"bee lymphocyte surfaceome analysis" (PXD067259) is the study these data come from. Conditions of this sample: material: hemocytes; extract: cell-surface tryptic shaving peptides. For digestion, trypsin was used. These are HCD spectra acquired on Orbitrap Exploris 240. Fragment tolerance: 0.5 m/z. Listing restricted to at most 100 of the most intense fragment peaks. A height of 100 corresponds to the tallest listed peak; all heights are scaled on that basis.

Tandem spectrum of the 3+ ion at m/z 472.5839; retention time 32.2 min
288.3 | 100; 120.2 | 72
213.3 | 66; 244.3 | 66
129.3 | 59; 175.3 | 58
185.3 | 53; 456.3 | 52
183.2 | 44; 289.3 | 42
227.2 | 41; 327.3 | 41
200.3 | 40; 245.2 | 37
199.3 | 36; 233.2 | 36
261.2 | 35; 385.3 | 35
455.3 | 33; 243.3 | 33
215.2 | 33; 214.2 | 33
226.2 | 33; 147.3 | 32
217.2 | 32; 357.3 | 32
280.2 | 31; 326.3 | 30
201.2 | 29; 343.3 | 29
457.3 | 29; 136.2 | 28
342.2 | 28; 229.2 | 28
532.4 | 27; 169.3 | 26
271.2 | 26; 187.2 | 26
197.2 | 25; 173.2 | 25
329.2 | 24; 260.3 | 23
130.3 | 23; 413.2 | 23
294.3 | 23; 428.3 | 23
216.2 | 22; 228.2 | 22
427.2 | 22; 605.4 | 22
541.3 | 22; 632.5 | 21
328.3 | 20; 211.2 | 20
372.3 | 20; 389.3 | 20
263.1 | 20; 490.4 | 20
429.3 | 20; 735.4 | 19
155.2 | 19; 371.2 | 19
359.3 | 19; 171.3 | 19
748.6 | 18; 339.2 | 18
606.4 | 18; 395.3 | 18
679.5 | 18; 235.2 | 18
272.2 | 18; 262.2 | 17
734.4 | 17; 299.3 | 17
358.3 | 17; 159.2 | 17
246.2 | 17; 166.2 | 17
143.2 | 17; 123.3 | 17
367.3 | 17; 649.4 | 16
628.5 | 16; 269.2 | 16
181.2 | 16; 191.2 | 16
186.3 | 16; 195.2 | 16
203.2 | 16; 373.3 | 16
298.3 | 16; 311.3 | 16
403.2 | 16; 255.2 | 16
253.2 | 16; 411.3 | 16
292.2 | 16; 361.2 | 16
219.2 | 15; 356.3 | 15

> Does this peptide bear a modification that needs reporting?
No, nothing to report.

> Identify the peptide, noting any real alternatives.
IVNEILEDSDLR (confidence 99%)

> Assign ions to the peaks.
175.3 = y1 | 185.3 = a2 | 195.2 = b2-H2O | 213.3 = b2 | 288.3 = y2 | 299.3 = a3 | 327.3 = b3 | 403.2 = y3 | 456.3 = b4 | 490.4 = y4 | 605.4 = y5 | 734.4 = y6

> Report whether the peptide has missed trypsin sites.
The peptide contains none.

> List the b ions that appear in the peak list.
b2, b3 and b4.

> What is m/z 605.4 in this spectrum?
The annotation at m/z 605.4 is y5, which stands for the last 5 residues (DSDLR), charge 1+.

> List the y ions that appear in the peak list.
y1, y2, y3, y4, y5 and y6.